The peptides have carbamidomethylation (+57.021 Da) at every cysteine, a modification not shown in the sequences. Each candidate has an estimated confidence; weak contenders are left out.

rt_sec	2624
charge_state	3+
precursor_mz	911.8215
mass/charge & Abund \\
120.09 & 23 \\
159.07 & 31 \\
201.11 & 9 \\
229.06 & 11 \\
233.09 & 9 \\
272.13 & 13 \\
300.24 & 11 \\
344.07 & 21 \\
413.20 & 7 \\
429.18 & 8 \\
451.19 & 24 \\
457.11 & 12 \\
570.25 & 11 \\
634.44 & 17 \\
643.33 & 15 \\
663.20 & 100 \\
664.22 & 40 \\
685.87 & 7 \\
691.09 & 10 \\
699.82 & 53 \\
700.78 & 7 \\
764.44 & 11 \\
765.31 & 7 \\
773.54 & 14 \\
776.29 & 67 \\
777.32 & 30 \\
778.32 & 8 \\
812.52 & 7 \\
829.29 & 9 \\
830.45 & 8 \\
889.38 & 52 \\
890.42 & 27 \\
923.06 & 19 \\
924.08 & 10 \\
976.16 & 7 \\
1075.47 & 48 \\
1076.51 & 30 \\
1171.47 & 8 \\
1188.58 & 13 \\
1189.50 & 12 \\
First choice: DLDLLEKENTNIFLWLLPDIYR
Reliability: 0.99
Competing matches: none in contention
Calculated monoisotopic mass: 2732.4425 Da
Error: +0.1 ppm
Backbone bonds with an ion: 13 of 21
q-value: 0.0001
Protein: Integrator complex subunit 3 (IntS3, Q7PLS8)
Residues: 742-763
Residues whose order the peaks leave open: D1-L2, E6-T10, P18-D19, I20-R22
Explained peaks: imm F 120.09, imm W 159.07, a2 201.11, b2 229.06, b3 344.07, a4 429.18, y3 451.19, b4 457.11, b5 570.25, b11-18^2 634.44, b11^2 643.33, y5 663.20, y5 iso1 664.22, b12^2 699.82, b13-18^2 764.44, b13^2 773.54, y6 776.29, y6 iso1 777.32, y7 889.38, y7 iso1 890.42, b15^2 923.06, y8 1075.47, y8 iso1 1076.51, b10 1171.47, y9 1188.58, y9 iso1 1189.50

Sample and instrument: The study's record names Drosophila melanogaster and Homo sapiens. Enzymatic digestion was performed using trypsin. The instrument in this experiment was Orbitrap Fusion. Fragment tolerance: 0.5 m/z.